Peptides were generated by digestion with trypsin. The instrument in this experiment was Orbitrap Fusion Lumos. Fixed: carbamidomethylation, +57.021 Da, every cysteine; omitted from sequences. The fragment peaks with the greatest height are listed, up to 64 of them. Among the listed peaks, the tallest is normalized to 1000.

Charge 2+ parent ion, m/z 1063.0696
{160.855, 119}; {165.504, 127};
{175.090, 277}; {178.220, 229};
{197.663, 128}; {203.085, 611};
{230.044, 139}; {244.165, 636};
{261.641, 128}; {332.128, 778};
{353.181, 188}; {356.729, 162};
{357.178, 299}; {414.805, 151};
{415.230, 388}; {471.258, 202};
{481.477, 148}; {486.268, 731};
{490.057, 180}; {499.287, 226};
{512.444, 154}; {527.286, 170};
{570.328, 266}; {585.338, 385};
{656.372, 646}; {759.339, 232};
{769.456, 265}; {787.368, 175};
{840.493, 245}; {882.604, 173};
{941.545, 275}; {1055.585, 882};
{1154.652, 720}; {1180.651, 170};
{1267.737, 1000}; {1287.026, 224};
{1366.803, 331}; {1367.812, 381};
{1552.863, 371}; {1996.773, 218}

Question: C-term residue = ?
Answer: K, lysine.

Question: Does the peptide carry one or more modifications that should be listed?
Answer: Negative.

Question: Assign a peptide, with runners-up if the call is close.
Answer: AMEIGADAVLVNTAIAVAGNPK (99%)

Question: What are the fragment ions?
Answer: y_13 at 1267.737 | y_11 at 1055.585 | b_3 at 332.128 | y_5 at 486.268 | y_12 at 1154.652 | y_7 at 656.372 | y_2 at 244.165 | b_2 at 203.085 | y_4 at 415.230 | y_6 at 585.338 | y_14+i at 1367.812 | y_16 at 1552.863 | y_14 at 1366.803 | int IGAD at 357.178 | a_2 at 175.090 | y_10 at 941.545 | y_8 at 769.456 | y_9 at 840.493 | b_8 at 759.339

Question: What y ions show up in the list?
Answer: y2, y4, y5, y6, y7, y8, y9, y10, y11, y12, y13, y14 and y16.

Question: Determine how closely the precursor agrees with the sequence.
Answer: Against the calculated m/z of 1063.0697, the error is -0.1 ppm.

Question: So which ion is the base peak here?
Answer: Peak at m/z 1267.737, assigned y_13: the last 13 residues (LVNTAIAVAGNPK), charge 1+.

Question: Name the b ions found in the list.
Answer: b2, b3 and b8.